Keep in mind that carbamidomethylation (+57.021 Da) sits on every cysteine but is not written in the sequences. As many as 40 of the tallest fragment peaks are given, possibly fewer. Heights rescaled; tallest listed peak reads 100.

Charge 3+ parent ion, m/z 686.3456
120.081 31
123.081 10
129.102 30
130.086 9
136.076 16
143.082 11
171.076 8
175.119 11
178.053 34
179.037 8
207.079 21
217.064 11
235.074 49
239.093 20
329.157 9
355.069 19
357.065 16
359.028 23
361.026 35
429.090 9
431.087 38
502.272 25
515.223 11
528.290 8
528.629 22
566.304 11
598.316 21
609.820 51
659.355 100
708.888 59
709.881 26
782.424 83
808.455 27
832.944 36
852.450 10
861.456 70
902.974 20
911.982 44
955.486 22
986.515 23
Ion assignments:
* 175.119 = y1
* 502.272 = y9^2
* 566.304 = y10^2
* 609.820 = y11^2
* 659.355 = y12^2
* 708.888 = y13^2
* 782.424 = y14^2
* 832.944 = y15^2
* 861.456 = y16^2
* 911.982 = y17^2
* 955.486 = y18^2
* 235.074 = b2
* 986.515 = y9-17
* 852.450 = y16-18^2
* 902.974 = y17-18^2
* 171.076 = b2-64
* 217.064 = b2-18
* 207.079 = a2
* 120.081 = immonium F
* 136.076 = immonium Y
Possible sequences: {"M[+15.9949]STGTFVVSQPLNYRGGAR": "confident"}
Modified residues: oxidation on M1
Mass error: -0.5 ppm
Cleavages seen: 11 of 18
Species: Homo sapiens

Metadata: Sample species: Homo sapiens. Sample details: material: ejaculated spermatozoa. enzyme=trypsin. Fragmented by HCD.